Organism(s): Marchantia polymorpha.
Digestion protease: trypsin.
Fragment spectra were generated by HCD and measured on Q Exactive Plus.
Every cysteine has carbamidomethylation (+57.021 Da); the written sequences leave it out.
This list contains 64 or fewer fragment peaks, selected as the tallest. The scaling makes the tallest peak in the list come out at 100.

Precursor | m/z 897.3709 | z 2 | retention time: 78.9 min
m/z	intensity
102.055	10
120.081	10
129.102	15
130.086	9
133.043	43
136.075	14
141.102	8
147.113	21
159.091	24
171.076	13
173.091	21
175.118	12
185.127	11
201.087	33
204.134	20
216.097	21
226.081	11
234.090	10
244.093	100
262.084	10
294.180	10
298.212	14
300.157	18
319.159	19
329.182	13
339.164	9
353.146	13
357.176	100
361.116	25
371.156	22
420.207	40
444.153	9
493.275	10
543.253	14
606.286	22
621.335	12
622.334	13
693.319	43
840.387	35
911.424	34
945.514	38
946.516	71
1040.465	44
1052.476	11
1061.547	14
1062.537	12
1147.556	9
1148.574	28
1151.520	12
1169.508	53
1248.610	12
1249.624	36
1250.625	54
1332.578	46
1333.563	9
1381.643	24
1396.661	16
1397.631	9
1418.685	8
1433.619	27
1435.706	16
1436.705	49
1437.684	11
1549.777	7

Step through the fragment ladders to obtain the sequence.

A precursor at m/z 897.3709 with charge 2+ means a neutral mass of 1792.727 Da.

From the C-terminus, the y series, with water plus one proton (19.018) as its origin:
y1 147.113: +128.095 = K
y2 204.134: +57.021 = G
y3 319.159: +115.025 = a mass that would fit D
y4 420.207: +101.048 = T
y5 606.286: +186.079 = W
y6 693.319: +87.033 = S
y7 840.387: +147.068 = F
y8 911.424: +71.037 = A
y9 1040.465: +129.041 = E
y10 1169.508: +129.043 = E
y11 1332.578: +163.070 = Y
y12 1433.619: +101.041 = T
Gap between the last y ion and the whole peptide (MH+): 360.12 = a stretch that the mass alone does not identify

b series (read from the N-terminus; start 1.007, a proton):
b2 201.087: +200.080 = a gap that may be A + E (this step gives no order)
b3 361.116: +160.029 = C(+57.02)

From these steps alone: [200.080 Da]CTYEEAFSWT[115.025 Da]GK.

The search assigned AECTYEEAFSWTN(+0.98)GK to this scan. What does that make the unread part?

200.080: AE, 200.080 by calculation
115.025: N(+0.98), 115.027 by calculation
Total: 1792.725 Da calculated, 1792.727 Da from the precursor.

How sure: secure
Fragment matches: 147.113 is y1; 204.134 is y2; 319.159 is y3; 420.207 is y4; 606.286 is y5; 693.319 is y6; 840.387 is y7; 911.424 is y8; 1040.465 is y9; 1169.508 is y10; 1332.578 is y11; 1433.619 is y12; 201.087 is b2; 361.116 is b3; 129.102 is y1-H2O; 130.086 is y1-NH3; 444.153 is b4-H2O; 173.091 is a2; 102.055 is Imm-E; 120.081 is Imm-F; 133.043 is Imm-C(cam); 136.075 is Imm-Y; 159.091 is Imm-W